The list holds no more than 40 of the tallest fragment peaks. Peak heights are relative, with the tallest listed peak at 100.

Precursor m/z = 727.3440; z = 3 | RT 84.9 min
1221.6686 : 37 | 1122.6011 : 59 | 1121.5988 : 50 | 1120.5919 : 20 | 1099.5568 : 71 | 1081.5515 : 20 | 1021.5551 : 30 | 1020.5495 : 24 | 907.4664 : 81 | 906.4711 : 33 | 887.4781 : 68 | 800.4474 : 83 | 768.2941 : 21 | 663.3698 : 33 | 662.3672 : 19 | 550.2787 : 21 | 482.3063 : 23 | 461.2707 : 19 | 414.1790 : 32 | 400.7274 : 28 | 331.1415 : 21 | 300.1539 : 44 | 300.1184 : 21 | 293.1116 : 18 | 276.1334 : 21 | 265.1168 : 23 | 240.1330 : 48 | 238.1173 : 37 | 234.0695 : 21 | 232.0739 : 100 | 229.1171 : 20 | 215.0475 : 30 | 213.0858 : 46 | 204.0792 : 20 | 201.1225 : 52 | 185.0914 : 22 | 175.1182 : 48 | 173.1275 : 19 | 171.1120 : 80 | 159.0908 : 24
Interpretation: AVEYFQDNNPDSPELNTVK
ID confidence: strong
Mods: none; Calculated mass: 2179.0069 Da; Error: +1.5 ppm; Explained intensity: 31%; Bonds covered: 6 of 18; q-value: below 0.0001; Organism: Sparus aurata; Residues whose order the peaks leave open: A1-V2, Y4-N9, P10-D11, P13-L15, N16-K19
Marked peaks: b2 at 171.1120, PDS internal at 300.1184, b3 at 300.1539, y7^2 at 400.7274, y4 at 461.2707, y10^2 at 550.2787, y7 at 800.4474, y8 at 887.4781, y10-H2O at 1081.5515, y10 at 1099.5568

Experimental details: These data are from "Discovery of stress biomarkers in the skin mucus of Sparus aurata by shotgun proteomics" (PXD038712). Taxonomy: Sparus aurata. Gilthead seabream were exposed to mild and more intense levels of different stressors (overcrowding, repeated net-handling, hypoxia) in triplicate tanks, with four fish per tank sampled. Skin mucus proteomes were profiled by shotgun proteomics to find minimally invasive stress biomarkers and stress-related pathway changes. Sample conditions: material: skin mucus; treatment: hypoxia. Proteins were cut into peptides with trypsin. Analysis was carried out on Q Exactive.